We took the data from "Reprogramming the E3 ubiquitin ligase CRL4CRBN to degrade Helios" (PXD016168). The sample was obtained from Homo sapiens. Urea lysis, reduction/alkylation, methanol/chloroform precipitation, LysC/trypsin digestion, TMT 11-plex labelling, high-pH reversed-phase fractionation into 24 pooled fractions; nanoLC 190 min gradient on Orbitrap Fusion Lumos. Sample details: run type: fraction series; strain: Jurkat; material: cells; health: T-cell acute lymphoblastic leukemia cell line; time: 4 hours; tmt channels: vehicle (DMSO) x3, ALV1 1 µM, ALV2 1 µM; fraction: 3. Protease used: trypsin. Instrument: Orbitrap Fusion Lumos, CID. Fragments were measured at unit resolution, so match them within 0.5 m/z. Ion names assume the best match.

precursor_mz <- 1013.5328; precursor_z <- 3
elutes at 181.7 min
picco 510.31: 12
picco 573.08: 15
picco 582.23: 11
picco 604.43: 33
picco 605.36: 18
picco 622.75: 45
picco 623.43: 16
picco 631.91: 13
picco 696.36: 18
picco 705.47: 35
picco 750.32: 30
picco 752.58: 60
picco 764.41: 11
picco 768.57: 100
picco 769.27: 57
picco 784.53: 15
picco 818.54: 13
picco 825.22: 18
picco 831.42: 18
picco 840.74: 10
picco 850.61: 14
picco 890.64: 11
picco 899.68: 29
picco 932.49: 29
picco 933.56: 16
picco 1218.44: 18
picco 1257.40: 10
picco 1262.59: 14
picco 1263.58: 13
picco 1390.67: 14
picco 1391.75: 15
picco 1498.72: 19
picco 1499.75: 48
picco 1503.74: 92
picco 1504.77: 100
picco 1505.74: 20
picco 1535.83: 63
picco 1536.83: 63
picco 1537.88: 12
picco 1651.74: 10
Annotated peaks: y3 = 604.43, b9++ = 631.91, y4 = 705.47, b11++ = 752.58, y12++ = 768.57, b5 = 784.53, y5 = 818.54, y13++ = 825.22, b13-H2O++ = 840.74, b6 = 899.68, b20++ = 1218.44, b9 = 1262.59, b9 isotope = 1263.58, b10 = 1390.67, b10 isotope = 1391.75, b11 = 1503.74, b11 isotope = 1504.77, y12 = 1535.83, y12 isotope = 1536.83
Proposed peptides:
1) [+229.1629]-NEN[+0.9840]PVDYTVQIPPSTTYAITPMK[+229.1629] (prob. 0.60)
2) [+229.1629]-N[+0.9840]ENPVDYTVQIPPSTTYAITPMK[+229.1629] (prob. 0.25)
Too few site-determining ions to place the modification firmly.
Protein: Interleukin enhancer-binding factor 3 (ILF3, Q12906)
Position in protein: 349-371
Measured neutral mass: 3037.577 Da